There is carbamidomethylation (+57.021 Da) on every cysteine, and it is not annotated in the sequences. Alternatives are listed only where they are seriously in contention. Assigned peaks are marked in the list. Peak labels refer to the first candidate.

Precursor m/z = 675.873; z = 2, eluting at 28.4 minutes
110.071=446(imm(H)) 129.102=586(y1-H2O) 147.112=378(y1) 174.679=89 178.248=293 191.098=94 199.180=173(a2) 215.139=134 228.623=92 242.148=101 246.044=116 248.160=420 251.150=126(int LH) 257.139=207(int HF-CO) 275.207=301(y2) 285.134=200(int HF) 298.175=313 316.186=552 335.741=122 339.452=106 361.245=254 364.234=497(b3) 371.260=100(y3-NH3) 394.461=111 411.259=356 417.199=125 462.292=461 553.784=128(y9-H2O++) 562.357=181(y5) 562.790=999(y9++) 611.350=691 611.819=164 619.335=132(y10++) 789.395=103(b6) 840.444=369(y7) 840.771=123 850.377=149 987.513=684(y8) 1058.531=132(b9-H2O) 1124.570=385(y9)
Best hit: LLHFYDSSIKK
Confidence in the match: 99%
PTMs: none
Chemical formula: C64H99N15O17
Calculated mass: 1349.7343 Da
Bonds covered: 7 of 10
Precursor neutral mass: 1349.731 Da
Order not fixed by the main ion series: Y5-D6, S7-I9

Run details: The biological source of the sample is Prevotella intermedia ATCC 25611 = DSM 20706. Recorded for this sample: strain: ATCC 25611. The proteins underwent trypsin digestion. Acquisition was done on Orbitrap Fusion Lumos.